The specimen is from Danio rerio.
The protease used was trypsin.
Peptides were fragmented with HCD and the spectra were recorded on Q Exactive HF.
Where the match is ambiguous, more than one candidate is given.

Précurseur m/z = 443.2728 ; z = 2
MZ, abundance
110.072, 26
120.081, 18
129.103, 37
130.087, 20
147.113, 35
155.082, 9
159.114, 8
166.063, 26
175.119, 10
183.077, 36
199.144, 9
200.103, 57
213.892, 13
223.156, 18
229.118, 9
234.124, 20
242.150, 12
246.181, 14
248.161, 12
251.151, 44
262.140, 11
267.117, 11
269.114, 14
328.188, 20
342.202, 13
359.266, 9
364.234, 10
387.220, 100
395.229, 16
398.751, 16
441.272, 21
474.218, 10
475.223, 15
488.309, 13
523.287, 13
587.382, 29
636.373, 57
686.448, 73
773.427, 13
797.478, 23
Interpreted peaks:
* 129.10 = y1-H2O
* 130.09 = y1-NH3
* 147.11 = y1
* 183.08 = b2-NH3
* 200.10 = b2
* 246.18 = y2
* 328.19 = internal-VVE
* 342.20 = internal-VEL
* 359.27 = y3
* 398.75 = y7-H2O++
* 441.27 = internal-VVEL
* 488.31 = y4
* 587.38 = y5
* 686.45 = y6
* 797.48 = y7-NH3
Likeliest peptide: AQVVELVK
Probability: 99%
Next best: none
Error: -2.3 ppm | Backbone bonds with an ion: 6 of 7 | Measured neutral mass: 884.531 Da | Stretches of unproven order: A1-Q2
Probably co-isolated: IHLQFTK, charge 2, m/z 443.76; its peaks: y2 248.16, b2 251.15, b3 364.23, y3 395.23, y4 523.29, y5 636.37, y6 773.43